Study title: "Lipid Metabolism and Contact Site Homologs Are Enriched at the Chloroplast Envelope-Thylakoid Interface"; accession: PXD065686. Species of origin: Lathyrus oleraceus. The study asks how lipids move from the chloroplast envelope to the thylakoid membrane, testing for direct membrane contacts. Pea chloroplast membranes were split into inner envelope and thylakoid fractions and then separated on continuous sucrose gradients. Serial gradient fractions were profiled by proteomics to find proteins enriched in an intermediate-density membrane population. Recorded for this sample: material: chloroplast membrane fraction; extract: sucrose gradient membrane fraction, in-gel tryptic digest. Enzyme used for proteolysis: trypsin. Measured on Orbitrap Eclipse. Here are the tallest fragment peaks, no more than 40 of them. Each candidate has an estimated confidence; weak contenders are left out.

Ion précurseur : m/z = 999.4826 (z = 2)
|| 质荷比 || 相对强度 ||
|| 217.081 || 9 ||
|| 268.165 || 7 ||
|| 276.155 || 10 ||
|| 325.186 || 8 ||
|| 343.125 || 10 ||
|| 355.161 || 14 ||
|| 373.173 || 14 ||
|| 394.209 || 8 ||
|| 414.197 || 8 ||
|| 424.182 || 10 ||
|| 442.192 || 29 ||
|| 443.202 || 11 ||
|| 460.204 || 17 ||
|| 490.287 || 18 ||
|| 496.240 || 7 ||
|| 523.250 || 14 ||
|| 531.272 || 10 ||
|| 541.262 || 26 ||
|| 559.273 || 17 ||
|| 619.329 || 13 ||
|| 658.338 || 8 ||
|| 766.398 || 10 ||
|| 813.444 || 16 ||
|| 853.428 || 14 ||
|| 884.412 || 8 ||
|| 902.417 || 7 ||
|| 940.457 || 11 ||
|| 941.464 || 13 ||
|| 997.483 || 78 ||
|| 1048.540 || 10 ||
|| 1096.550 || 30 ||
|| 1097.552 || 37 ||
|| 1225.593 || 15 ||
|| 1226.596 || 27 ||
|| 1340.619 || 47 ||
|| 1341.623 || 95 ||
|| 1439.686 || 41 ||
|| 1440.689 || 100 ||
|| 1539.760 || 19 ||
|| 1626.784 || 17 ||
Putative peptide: VGSESVVDEVGSSFETIEK (confident, 99%)
Modified residues: none
Mass error: +1.5 ppm
Cleavages seen: 13 of 18
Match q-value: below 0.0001
Protein: AIG1-type G domain-containing protein (KIW84_071688, A0A9D4VKW4)
Species: Pisum sativum
Order not fixed by the main ion series: V1-E4, T16-I17, E18-K19
Peak identities:
mz,ion
276.155,y(2)
490.287,y(4)
619.329,y(5)
766.398,y(6)
853.428,y(7)
940.457,y(8)
997.483,y(9)
1096.550,y(10)
1225.593,y(11)
1340.619,y(12)
1439.686,y(13)
373.173,b(4)
460.204,b(5)
559.273,b(6)
658.338,b(7)
902.417,b(9)
355.161,b(4)-H2O
442.192,b(5)-H2O
541.262,b(6)-H2O
217.081,int(SE)
941.464,y(8) iso1
1097.552,y(10) iso1